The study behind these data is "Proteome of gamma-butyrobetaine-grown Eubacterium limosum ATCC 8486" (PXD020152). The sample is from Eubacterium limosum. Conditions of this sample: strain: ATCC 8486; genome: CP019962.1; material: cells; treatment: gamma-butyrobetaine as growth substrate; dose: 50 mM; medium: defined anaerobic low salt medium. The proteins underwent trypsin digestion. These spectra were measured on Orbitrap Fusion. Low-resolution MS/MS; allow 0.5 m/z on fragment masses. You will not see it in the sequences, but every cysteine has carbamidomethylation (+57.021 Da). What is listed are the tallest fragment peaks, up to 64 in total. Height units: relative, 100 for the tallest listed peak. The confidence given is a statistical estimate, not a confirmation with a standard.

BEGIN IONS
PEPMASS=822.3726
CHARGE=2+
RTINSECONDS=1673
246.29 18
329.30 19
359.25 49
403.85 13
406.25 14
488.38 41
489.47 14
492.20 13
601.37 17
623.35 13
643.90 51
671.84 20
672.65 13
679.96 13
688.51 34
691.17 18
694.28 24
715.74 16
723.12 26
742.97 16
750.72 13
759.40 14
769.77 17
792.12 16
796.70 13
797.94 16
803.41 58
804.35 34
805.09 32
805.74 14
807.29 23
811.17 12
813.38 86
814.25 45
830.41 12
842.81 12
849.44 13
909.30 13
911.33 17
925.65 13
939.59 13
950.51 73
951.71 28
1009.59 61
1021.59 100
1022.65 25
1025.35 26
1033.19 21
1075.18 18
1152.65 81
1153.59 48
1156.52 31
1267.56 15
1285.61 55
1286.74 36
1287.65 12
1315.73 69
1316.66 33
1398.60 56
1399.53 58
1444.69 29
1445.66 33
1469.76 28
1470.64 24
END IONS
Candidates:
* AQEYMAM[+15.9949]DSLEIAR, firm
Mods: oxidation on M7
Formula: C68H110N18O25S2
Calculated monoisotopic mass: 1642.7331 Da
Bonds covered: 12 of 13
From protein: Propanediol dehydratase (pduC, A0AAC9QSZ4)
Residues whose order the peaks leave open: A1-Q2
Fragment matches:
246.29	y2
329.30	b3
359.25	y3
488.38	y4
489.47	y4 isotope
492.20	b4
601.37	y5
623.35	b5
688.51	y6
694.28	b6
723.12	y12++
803.41	y7
804.35	y7 isotope
813.38	p-H2O++
950.51	y8
951.71	y8 isotope
1021.59	y9
1022.65	y9 isotope
1152.65	y10
1153.59	y10 isotope
1156.52	b10
1267.56	b11-H2O
1285.61	b11
1286.74	b11 isotope
1315.73	y11
1316.66	y11 isotope
1398.60	b12
1399.53	b12 isotope
1444.69	y12
1469.76	b13
1470.64	b13 isotope